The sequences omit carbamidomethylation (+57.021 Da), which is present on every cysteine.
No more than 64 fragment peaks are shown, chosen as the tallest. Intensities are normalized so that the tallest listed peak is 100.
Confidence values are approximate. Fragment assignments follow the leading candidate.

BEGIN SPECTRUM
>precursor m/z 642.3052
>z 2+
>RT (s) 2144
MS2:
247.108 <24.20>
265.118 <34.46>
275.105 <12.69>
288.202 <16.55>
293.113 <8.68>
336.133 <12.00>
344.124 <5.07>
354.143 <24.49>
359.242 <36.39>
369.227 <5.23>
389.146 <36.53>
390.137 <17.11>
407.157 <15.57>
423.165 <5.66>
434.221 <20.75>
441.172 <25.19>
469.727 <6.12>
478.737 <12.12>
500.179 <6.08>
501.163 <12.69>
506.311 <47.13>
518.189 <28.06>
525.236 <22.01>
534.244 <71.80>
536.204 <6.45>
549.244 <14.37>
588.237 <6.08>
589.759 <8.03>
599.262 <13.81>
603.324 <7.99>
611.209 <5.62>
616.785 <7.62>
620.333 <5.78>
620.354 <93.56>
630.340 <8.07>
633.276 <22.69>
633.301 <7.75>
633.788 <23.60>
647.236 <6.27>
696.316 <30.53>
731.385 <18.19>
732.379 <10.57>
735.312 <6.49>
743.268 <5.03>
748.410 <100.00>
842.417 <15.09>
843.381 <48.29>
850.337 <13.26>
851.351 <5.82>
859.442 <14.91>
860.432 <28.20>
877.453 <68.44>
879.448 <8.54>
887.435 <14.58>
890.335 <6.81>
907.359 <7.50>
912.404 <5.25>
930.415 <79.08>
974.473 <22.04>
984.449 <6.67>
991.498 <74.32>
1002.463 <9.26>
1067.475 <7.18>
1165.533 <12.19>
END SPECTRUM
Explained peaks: {"288.202": "y2+", "359.242": "y3+", "506.311": "y4+", "620.354": "y5+", "748.410": "y6+", "877.453": "y7+", "991.498": "y8+", "293.113": "b2+", "407.157": "b3+", "536.204": "b4+", "603.324": "y5-NH3+", "731.385": "y6-NH3+", "859.442": "y7-H2O+", "860.432": "y7-NH3+", "974.473": "y8-NH3+", "275.105": "b2-H2O+", "389.146": "b3-H2O+", "390.137": "b3-NH3+", "518.189": "b4-H2O+", "647.236": "b5-NH3+", "907.359": "b7-H2O+", "265.118": "a2+", "633.301": "prec-H2O++", "633.788": "prec-NH3++"}
Interpretation: EYNEQNFAIR (confidence 99%)
Mods: none
Elemental formula: C56H82N16O19
Calculated mass: 1282.5942 Da
Precursor error: +1.3 ppm
Share of listed intensity explained: 54%
Apparently also in the isolation window: SEHSFFDVCR (2+, m/z 642.28): b3+ 354.143, y3+ 434.221, b4+ 441.172, y4+ 549.244, y5+ 696.316, b6+ 735.312, y6+ 843.381, b7+ 850.337, y7+ 930.415, y8+ 1067.475

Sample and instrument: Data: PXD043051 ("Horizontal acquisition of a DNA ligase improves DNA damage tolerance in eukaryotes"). The material is from Adineta vaga. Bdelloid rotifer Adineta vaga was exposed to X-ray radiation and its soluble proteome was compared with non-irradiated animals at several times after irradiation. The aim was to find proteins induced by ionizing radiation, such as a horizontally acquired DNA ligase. Sample details: material: whole animal soluble protein extract. Proteins were subjected to digestion with trypsin. Measurements were performed with timsTOF Pro as the instrument.